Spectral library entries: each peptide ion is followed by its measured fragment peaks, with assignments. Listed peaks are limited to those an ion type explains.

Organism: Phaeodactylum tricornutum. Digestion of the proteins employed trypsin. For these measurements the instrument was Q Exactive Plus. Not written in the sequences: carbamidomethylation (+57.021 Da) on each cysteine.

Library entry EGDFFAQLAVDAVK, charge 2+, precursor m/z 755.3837
<120.0803, 1.00> [imm F] <129.1016, 0.37> [y1-H2O] <130.0858, 0.14> [y1-NH3] <143.1169, 0.12> [int AV-CO] <147.1119, 0.20> [y1]
<157.1329, 0.08> [int LA-CO] <159.0757, 0.06> [a2] <171.1116, 0.06> [int AV] <173.0552, 0.06> [int GD] <185.1276, 0.06> [int LA]
<200.1017, 0.05> [int AQ] <242.1488, 0.10> [int QL] <246.1798, 0.05> [y2] <284.0862, 0.20> [b3-H2O] <286.1380, 0.07> [int AVD]
<302.0961, 0.17> [b3] <313.1857, 0.08> [int AQL] <317.2162, 0.11> [y3] <357.1746, 0.08> [int AVDA] <431.1537, 0.08> [b4-H2O]
<432.2437, 0.13> [y4] <531.3094, 0.07> [y5] <578.2191, 0.05> [b5-H2O] <602.3475, 0.17> [y6] <715.4338, 0.11> [y7]
<826.4677, 0.08> [y8-NH3] <914.5247, 0.28> [y9] <1061.5907, 0.12> [y10]
Reliability: near certain, 99%

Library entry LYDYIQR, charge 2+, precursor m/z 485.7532
<84.0449, 0.05> [imm Q-NH3] <86.0969, 1.00> [imm L/I] <101.0712, 0.07> [imm Q] <112.0869, 0.02> [imm R-NH3] <136.0756, 0.94> [imm Y]
<158.0920, 0.03> [y1-NH3] <175.1187, 0.22> [y1] <242.1491, 0.02> [int IQ] <249.1594, 0.41> [a2] <251.1016, 0.04> [int YD-CO]
<277.1541, 0.05> [b2] <279.0969, 0.07> [int YD] <286.1505, 0.09> [y2-NH3] <303.1767, 0.05> [y2] <392.1806, 0.05> [b3]
<399.2329, 0.03> [y3-NH3] <416.2606, 0.07> [y3] <442.1614, 0.02> [int YDY] <562.2971, 0.01> [y4-NH3] <579.3232, 0.27> [y4]
<677.3221, 0.02> [y5-NH3] <694.3505, 0.45> [y5] <857.4124, 0.14> [y6]
Reliability: near certain, 99%

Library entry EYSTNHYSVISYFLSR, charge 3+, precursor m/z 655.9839
<136.0752, 0.78> [imm Y] <158.0918, 0.08> [y1-NH3] <159.1122, 0.11> [int SV-CO] <173.1280, 0.09> [int IS-CO] <175.1183, 0.30> [y1]
<187.1075, 0.06> [int SV] <201.1227, 0.31> [int IS] <223.1069, 0.23> [int YS-CO] <245.1239, 0.10> [y2-NH3] <251.1013, 0.12> [int YS]
<252.1083, 0.06> [int NH] <262.1500, 0.14> [y2] <265.1172, 0.36> [a2] <275.1008, 0.06> [b2-H2O] <301.1299, 0.05> [int HY]
<358.2071, 0.06> [y3-NH3] <375.2340, 0.27> [y3] <398.1697, 0.09> [int SYF] <440.1855, 0.07> [int STNH] <522.3016, 0.51> [y4]
<685.3647, 0.40> [y5] <714.2811, 0.18> [b6-H2O] <754.3893, 0.07> [y6-H2O] <772.3958, 1.00> [y6] <877.3424, 0.14> [b7-H2O]
<885.4804, 0.30> [y7] <895.3527, 0.05> [b7] <964.3737, 0.27> [b8-H2O] <982.3790, 0.06> [b8] <984.5555, 0.07> [y8]
<1063.4454, 0.18> [b9-H2O] <1071.5850, 0.18> [y9] <1081.4531, 0.06> [b9] <1234.6453, 0.12> [y10]
Reliability: near certain, 99%

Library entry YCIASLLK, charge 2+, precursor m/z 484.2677
<84.0811, 0.14> [imm K-NH3] <86.0968, 0.54> [imm L/I] <129.1021, 0.13> [y1-H2O] <130.0861, 0.09> [y1-NH3] <133.0427, 0.04> [imm C(cam)]
<136.0754, 1.00> [imm Y] <147.1123, 0.14> [y1] <157.1333, 0.02> [int IA-CO] <185.1278, 0.03> [int IA] <201.1223, 0.03> [int SL]
<242.1860, 0.02> [y2-H2O] <246.1266, 0.06> [int CI-CO] <254.1490, 0.09> [int IAS-H2O] <260.1959, 0.10> [y2] <272.1595, 0.10> [int IAS]
<274.1215, 0.04> [int CI] <296.1060, 0.04> [a2] <324.1004, 0.12> [b2] <345.1591, 0.03> [int CIA] <373.2794, 0.03> [y3]
<385.2436, 0.07> [int IASL] <432.1888, 0.02> [int CIAS] <460.3108, 0.06> [y4] <531.3486, 0.12> [y5] <644.4317, 0.16> [y6]
<804.4605, 0.10> [y7]
Reliability: near certain, 99%

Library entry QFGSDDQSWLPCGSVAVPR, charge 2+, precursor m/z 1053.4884
<175.1181, 0.08> [y1] <248.1382, 0.05> [a2] <255.1451, 0.02> [y2-NH3] <259.1062, 0.03> [b2-NH3] <272.1704, 0.25> [y2]
<276.1334, 0.02> [b2] <316.1271, 0.01> [b3-NH3] <371.2377, 0.04> [y3] <375.1135, 0.03> [int GSDD] <403.1605, 0.03> [b4-NH3]
<442.2761, 0.05> [y4] <517.1999, 0.03> [b5-H2O] <518.1898, 0.02> [b5-NH3] <541.3417, 0.01> [y5] <572.2491, 0.01> [int PCGSVA]
<632.2258, 0.06> [b6-H2O] <633.2157, 0.05> [b6-NH3] <650.2370, 0.02> [b6] <685.3944, 0.03> [y7] <760.2894, 0.03> [b7-H2O]
<761.2697, 0.01> [b7-NH3] <845.4259, 0.03> [y8] <925.4503, 0.03> [y9-NH3] <942.4789, 1.00> [y9] <1033.4034, 0.01> [b9-H2O]
<1044.4823, 0.10> [parent-H2O++] <1055.5648, 0.24> [y10] <1146.4868, 0.03> [b10-H2O] <1241.6404, 0.13> [y11] <1328.6733, 0.13> [y12]
<1439.7148, 0.03> [y13-NH3] <1456.7351, 0.06> [y13] <1571.7585, 0.04> [y14] <1686.7928, 0.03> [y15] <1773.8315, 0.02> [y16]
<1830.8389, 0.06> [y17]
Reliability: near certain, 99%